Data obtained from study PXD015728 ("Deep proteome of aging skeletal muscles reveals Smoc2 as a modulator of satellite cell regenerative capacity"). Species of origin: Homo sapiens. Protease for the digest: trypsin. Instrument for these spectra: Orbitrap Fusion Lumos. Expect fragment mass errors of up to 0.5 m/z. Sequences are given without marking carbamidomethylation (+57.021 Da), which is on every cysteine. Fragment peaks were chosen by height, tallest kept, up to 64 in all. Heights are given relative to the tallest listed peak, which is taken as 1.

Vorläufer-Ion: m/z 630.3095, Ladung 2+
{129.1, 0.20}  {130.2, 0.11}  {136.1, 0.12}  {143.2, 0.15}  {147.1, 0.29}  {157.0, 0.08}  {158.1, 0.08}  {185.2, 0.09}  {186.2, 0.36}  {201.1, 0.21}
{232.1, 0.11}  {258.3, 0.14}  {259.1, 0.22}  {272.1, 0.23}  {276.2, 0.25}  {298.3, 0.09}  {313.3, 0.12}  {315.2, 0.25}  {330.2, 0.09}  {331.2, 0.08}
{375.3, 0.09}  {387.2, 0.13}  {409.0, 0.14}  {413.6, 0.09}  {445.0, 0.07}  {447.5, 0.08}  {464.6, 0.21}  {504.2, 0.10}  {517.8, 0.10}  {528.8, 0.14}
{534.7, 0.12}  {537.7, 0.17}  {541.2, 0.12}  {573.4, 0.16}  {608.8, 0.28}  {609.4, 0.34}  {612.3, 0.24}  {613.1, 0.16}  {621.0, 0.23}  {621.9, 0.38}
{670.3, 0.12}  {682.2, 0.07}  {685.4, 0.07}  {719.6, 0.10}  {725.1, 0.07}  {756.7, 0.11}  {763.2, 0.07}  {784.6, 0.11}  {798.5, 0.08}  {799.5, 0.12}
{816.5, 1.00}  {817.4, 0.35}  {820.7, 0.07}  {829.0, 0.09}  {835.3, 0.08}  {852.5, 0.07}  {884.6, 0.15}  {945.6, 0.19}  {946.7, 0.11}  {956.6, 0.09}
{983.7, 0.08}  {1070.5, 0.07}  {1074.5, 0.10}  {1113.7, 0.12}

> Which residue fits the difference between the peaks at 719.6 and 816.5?
With a residue mass of 97.1, proline (P) matches the gap of 96.9.

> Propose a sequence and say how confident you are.
[+43.0058]-AAEEPSKVEEK
Estimated probability: 0.85
Could also be: another sequence or form (prob. 0.15)

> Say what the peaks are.
129.1 (y1-H2O), 147.1 (y1), 186.2 (b2), 276.2 (y2), 315.2 (b3), 387.2 (y3-H2O), 409.0 (y7 2+), 504.2 (y4), 541.2 (b5), 573.4 (y10 2+), 719.6 (y6), 798.5 (y7-H2O), 799.5 (y7-NH3), 816.5 (y7), 817.4 (y7 isotope), 945.6 (y8), 946.7 (y8 isotope), 1074.5 (y9), 1113.7 (b10)

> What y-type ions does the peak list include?
y1, y2, y4, y6, y7, y8, y9 and y10.

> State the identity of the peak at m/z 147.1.
The peak at m/z 147.1 comes from y1, that is, the last residue (K), charge 1+.

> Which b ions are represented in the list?
b2, b3, b5 and b10.

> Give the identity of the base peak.
The signal at m/z 816.5 corresponds to y7, namely the last 7 residues (PSKVEEK), charge 1+.